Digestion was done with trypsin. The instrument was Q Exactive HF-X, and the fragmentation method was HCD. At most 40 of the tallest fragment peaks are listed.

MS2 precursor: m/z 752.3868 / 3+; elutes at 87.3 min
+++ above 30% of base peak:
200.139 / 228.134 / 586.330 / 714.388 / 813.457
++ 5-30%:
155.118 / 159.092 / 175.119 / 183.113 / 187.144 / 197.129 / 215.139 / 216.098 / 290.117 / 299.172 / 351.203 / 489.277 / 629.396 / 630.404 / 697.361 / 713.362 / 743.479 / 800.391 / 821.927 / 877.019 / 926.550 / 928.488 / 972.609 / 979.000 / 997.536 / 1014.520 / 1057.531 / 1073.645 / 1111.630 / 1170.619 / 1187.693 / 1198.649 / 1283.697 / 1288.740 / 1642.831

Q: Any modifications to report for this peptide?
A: No.

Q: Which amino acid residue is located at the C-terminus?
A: The residue is lysine (K).

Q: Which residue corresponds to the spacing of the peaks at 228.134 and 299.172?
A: That is a gap of 71.038, so it matches alanine (A) (residue mass 71.037).

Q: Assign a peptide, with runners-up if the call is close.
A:
#1 NLANTVTEEILEKSFSQFGK (99%)

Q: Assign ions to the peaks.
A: 351.20 y3, 713.36 y6, 800.39 y7, 928.49 y8, 1057.53 y9, 1170.62 y10, 1283.70 y11, 1642.83 y14, 821.93 y14++, 979.00 y17++, 1014.52 y18++, 228.13 b2, 299.17 b3, 200.14 a2, 216.10 int NT

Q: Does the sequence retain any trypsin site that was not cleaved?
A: n = 1; after K13.

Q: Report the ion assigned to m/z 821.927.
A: At m/z 821.927: y14++, corresponding to the last 14 residues (TEEILEKSFSQFGK), charge 2+.